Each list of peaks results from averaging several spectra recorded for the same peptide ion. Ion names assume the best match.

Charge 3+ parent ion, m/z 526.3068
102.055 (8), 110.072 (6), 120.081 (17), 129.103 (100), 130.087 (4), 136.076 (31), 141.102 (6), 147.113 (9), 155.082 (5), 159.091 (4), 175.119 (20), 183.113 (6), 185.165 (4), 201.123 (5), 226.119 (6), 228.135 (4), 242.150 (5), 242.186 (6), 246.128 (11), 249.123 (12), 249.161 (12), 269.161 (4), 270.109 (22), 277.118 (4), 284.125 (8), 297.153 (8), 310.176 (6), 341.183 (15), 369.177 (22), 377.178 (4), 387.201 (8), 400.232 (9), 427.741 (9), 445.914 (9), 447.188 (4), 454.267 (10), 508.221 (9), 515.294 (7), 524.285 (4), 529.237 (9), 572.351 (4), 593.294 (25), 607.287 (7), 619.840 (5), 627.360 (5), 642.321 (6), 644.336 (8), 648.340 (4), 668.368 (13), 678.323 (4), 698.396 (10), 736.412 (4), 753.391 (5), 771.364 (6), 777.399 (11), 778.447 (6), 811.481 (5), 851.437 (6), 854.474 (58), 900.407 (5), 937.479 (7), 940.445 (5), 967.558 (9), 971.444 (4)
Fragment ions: {"immonium E": 102.055, "y1": 175.119, "b2": 242.186, "internal PGD": 270.109, "internal KPD": 341.183, "internal PGDV": 369.177, "y3": 387.201, "y7^2": 427.741, "y12^3": 445.914, "y4": 515.294, "y11^2": 619.840, "y5": 644.336, "y12^2": 668.368, "y7": 854.474, "y8": 967.558}
Best match: LKPGDVLPIEKPDR
How sure: secure, 99%
Matched intensity: 33%; Residues the ladder does not order: L1-K2, G4-V6, P8-I9, P12-D13

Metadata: Sample: Escherichia coli. Ion dissociation was performed by HCD.